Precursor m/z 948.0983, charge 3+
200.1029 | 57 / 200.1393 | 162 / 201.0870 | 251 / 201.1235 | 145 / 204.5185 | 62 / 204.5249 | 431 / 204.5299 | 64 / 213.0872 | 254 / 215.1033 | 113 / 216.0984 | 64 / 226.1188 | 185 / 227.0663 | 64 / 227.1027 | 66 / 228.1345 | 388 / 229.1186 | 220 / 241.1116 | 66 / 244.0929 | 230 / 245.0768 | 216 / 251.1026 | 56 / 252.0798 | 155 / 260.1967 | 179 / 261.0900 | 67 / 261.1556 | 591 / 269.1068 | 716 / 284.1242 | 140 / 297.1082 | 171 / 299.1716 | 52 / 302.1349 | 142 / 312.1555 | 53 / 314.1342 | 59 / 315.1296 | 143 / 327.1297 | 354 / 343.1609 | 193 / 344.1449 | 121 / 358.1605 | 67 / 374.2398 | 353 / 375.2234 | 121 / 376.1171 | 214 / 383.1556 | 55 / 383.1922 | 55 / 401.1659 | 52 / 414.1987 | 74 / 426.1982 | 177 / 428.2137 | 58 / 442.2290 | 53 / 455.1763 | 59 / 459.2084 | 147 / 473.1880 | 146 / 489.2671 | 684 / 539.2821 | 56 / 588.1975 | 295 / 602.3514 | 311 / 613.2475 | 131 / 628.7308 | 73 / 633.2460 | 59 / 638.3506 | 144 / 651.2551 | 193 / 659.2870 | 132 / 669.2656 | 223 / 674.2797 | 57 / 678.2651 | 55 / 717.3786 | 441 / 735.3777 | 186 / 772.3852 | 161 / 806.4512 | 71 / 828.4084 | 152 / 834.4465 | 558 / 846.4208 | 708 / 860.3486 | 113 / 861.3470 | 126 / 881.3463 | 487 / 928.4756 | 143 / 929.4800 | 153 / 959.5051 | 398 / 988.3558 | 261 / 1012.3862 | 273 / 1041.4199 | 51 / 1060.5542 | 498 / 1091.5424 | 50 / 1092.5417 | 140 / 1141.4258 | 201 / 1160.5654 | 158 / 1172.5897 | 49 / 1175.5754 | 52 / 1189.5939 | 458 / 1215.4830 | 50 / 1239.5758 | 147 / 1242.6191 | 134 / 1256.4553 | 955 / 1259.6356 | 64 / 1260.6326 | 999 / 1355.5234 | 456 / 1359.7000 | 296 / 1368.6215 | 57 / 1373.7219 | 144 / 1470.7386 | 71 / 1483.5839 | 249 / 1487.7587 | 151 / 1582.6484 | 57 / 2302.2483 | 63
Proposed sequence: MHPESSPDMEDVQVAETIEDIDLNK
Conf.: 99%
Mass error: +1.6 ppm | Share of listed intensity explained: 71% | Bond coverage: 18 of 24 | Neutral mass: 2841.273 Da | Cleavage: one end was not made by the enzyme
Ion assignments:
261.16	y2
374.24	y3
489.27	y4
602.35	y5
717.38	y6
846.42	y7
959.51	y8
1060.55	y9
1189.59	y10
1260.63	y11
1359.70	y12
1487.76	y13
269.11	b2
669.27	b6
881.35	b8
1012.39	b9
1141.43	b10
1256.46	b11
628.73	b11++
1355.52	b12
678.27	b12++
1483.58	b13
1582.65	b14
828.41	y7-H2O
1242.62	y11-H2O
1470.74	y13-NH3
735.38	y13-H2O++
651.26	b6-H2O
241.11	a2
200.14	internal VQ-CO
201.09	internal AE
201.12	internal DI-CO
213.09	internal PD
215.10	internal DV
227.07	internal ED-H2O
227.10	internal PE
228.13	internal VQ
229.12	internal DI
245.08	internal ED
261.09	internal ME
284.12	internal AET-H2O
299.17	internal QVA
302.13	internal AET
314.13	internal PES
343.16	internal DVQ
344.14	internal EDV
358.16	internal IED
376.12	internal DME
401.17	internal PESS
428.21	internal QVAE
442.23	internal DVQV
459.21	internal TIED
473.19	internal EDID
588.20	internal PDMED
613.25	internal PESSPD

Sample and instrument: The sample was digested using trypsin. Instrument for these spectra: Q Exactive.